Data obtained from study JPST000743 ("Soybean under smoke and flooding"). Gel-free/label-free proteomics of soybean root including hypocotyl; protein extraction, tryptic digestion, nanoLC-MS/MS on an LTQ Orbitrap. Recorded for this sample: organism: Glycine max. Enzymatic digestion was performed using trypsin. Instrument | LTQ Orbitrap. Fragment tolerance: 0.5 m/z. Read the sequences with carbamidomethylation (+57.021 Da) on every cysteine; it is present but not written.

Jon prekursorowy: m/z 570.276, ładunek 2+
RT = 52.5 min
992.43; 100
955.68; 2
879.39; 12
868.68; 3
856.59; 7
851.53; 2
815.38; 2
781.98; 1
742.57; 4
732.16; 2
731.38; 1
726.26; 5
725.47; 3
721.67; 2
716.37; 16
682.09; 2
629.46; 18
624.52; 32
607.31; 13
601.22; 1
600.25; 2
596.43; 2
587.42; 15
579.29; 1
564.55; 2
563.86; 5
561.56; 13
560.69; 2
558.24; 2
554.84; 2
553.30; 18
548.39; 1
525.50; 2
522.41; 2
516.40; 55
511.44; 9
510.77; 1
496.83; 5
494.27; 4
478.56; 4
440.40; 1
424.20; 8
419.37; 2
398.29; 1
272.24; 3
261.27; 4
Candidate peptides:
- LPNPMYYIE | 99%
Mods: none; Formula: C54H78N10O15S; Calculated mass: 1138.5369 Da; Intensity explained: 47%; Bonds covered: 4 of 8; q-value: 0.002; Order not shown by the fragments: L1-M5
Explained peaks: 261.27 is y2, 424.20 is y3, 553.30 is b5, 561.56 is precursor-H2O^2, 587.42 is y4, 716.37 is b6, 879.39 is b7, 992.43 is b8